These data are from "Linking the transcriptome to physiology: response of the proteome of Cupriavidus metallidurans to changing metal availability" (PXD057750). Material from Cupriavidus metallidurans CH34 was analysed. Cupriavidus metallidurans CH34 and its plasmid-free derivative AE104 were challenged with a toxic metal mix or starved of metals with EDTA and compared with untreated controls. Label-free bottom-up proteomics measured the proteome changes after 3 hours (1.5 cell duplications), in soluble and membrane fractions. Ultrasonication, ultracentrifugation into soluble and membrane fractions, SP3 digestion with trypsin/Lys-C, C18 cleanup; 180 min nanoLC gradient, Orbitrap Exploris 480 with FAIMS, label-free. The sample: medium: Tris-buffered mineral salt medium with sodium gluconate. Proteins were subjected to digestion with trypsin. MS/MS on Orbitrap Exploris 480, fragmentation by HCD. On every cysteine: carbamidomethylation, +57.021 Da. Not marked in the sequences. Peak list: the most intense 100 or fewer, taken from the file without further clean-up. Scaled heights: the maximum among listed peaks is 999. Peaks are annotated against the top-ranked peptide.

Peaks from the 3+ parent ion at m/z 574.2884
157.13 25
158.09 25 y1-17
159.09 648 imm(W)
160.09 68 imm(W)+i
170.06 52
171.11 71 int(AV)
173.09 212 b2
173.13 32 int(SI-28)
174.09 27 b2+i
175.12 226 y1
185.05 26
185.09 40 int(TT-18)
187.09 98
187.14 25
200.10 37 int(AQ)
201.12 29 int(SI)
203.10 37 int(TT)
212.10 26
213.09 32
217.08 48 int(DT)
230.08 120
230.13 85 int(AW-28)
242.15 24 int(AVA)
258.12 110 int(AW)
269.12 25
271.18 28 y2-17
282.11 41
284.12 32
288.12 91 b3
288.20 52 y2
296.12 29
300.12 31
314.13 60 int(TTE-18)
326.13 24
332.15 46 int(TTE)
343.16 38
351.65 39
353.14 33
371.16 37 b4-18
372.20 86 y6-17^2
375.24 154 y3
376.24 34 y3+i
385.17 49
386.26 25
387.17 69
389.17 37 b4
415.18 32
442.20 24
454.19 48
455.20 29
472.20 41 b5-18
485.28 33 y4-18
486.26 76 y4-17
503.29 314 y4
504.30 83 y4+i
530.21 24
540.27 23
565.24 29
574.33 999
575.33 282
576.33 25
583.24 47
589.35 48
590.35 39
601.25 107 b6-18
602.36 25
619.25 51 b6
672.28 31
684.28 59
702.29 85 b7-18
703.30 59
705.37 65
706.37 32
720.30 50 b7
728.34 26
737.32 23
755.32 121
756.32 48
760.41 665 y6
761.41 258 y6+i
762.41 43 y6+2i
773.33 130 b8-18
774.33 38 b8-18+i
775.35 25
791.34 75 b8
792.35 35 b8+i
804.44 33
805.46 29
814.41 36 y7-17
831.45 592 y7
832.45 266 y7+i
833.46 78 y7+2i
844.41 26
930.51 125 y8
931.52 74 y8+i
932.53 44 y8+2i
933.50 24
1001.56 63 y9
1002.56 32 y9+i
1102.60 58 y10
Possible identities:
* TADTTETAVAWAQSIR, 99%
Modified residues: none
Formula: C73H117N21O27
Calculated mass: 1719.8428 Da
Error: +0.3 ppm
Share of listed intensity explained: 65%
Bonds covered: 12 of 15
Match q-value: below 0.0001
Protein's organism: Cupriavidus metallidurans
Observed mass: 1719.843 Da